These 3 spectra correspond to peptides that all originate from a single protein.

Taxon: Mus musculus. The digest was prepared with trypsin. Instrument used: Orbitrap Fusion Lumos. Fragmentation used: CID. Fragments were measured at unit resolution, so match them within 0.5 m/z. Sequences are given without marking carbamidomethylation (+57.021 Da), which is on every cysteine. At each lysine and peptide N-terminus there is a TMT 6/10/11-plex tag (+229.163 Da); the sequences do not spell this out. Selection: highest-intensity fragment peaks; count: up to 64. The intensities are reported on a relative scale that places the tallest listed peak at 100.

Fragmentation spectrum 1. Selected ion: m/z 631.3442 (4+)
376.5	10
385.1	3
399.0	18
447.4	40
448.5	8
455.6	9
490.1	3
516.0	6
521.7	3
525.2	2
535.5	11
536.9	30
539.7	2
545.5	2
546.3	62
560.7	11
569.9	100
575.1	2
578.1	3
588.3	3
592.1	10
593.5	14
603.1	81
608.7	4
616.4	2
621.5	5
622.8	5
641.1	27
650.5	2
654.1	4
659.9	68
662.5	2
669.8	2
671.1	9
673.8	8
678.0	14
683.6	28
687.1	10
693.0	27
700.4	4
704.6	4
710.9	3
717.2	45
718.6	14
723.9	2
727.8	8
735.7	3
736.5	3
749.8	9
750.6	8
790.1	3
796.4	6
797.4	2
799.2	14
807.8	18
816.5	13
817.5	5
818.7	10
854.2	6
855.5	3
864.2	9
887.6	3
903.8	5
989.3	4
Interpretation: INMAHLCIVGCHAVNGVAK
Confidence: firm, 99%
Peak identities:
376.5  y1
399.0  b5 2+
447.4  y2
448.5  y2 13C
455.6  b6 2+
535.5  b7 2+
546.3  y3
569.9  b13 3+
588.3  b3
592.1  b8 2+
603.1  y4
621.5  y10 2+
659.9  b16 3+
669.8  b10 2+
671.1  y11 2+
693.0  b17 3+
700.4  y5-NH3
717.2  y5
727.8  y12 2+ or y18 3+
749.8  b11 2+
796.4  b5
797.4  b5 13C
807.8  y13 2+
816.5  y6
817.5  y6 13C
818.7  b12 2+
864.2  y14 2+
887.6  y7

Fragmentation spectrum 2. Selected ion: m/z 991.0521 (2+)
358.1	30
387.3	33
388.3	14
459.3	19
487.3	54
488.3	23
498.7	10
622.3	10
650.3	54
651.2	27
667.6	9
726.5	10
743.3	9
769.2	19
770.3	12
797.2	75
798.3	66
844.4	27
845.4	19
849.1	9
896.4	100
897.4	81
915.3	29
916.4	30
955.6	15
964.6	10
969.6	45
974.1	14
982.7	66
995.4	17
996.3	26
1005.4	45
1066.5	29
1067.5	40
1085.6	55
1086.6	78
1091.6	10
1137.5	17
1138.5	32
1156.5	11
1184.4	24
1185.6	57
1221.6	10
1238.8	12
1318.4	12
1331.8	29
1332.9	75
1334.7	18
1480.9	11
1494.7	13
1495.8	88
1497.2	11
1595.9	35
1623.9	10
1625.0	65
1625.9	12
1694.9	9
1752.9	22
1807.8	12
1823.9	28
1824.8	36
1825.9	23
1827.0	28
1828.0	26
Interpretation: QEYFVVAATLQDVIR
Confidence: firm, 99%
Peak identities:
358.1  b1
387.3  y3
459.3  a2
487.3  b2
488.3  b2 13C
622.3  a3
650.3  b3
651.2  b3 13C
743.3  y6
797.2  b4
844.4  y7
896.4  b5
915.3  y8
995.4  b6
1066.5  b7
1085.6  y10
1137.5  b8
1184.4  y11
1221.6  b9-NH3
1238.8  b9
1331.8  y12
1334.7  b10-NH3
1494.7  y13
1623.9  y14

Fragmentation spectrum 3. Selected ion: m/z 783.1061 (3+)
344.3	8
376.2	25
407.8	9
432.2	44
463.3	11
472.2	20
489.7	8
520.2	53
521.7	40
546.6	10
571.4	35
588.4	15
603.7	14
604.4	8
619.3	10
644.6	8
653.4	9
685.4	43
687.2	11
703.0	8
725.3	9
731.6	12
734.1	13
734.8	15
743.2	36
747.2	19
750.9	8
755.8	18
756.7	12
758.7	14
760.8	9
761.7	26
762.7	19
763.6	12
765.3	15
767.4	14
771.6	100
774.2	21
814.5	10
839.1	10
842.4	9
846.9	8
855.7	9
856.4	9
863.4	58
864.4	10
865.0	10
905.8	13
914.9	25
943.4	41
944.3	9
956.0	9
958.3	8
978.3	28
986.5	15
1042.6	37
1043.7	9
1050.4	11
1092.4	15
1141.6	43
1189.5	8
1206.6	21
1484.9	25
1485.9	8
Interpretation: LITSVAEVVNNDPM[Oxidation]VGSK
Confidence: firm, 99%
Peak identities:
376.2  y1
432.2  y6 2+
463.3  y2
489.7  y7 2+
520.2  y3
521.7  b8 2+
571.4  b9 2+
603.7  y9 2+
619.3  y4
653.4  y10 2+
685.4  b11 2+
703.0  y11 2+
725.3  b5-H2O
743.2  b12 2+ or b5
767.4  y12 2+
814.5  b6
863.4  y6
864.4  y6 13C
865.0  b14 2+
914.9  b15 2+
943.4  b7 or b16 2+
978.3  y7
986.5  b17 2+
1042.6  b8
1043.7  b8 13C
1092.4  y8
1141.6  b9
1189.5  y9-NH3
1206.6  y9
1484.9  b12
1485.9  b12 13C

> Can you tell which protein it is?
Glycogen phosphorylase, liver form (Pygl, Q9ET01).

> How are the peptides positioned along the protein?
QEYFVVAATLQDVIR (296-310), INMAHLCIVGCHAVNGVAK (440-458), LITSVAEVVNNDPMVGSK (623-640).

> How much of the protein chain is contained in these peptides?
Together they cover 52 out of 850 residues (6%).